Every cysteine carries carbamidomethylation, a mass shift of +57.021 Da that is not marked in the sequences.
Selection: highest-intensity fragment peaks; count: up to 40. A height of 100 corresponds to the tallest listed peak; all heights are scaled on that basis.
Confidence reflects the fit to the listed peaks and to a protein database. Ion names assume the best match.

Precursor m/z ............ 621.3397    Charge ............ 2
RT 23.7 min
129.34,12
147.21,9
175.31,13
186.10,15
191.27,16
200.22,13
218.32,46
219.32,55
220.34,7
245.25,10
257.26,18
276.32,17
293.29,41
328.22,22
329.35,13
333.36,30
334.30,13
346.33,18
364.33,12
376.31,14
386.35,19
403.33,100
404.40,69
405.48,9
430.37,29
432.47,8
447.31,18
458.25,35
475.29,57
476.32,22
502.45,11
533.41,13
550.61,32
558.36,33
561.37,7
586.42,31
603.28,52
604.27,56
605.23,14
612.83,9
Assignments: -
ID: no peptide assigned

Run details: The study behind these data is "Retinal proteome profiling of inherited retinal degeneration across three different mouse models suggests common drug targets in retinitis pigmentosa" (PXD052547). The sample was sourced from Mus musculus. Conditions of this sample: material: retina; genotype: RhoP23H/WT heterozygous; health: retinitis pigmentosa model (autosomal dominant). Peptides were generated by digestion with trypsin. These are HCD spectra acquired on Orbitrap Fusion Lumos. Low-resolution MS/MS; allow 0.5 m/z on fragment masses.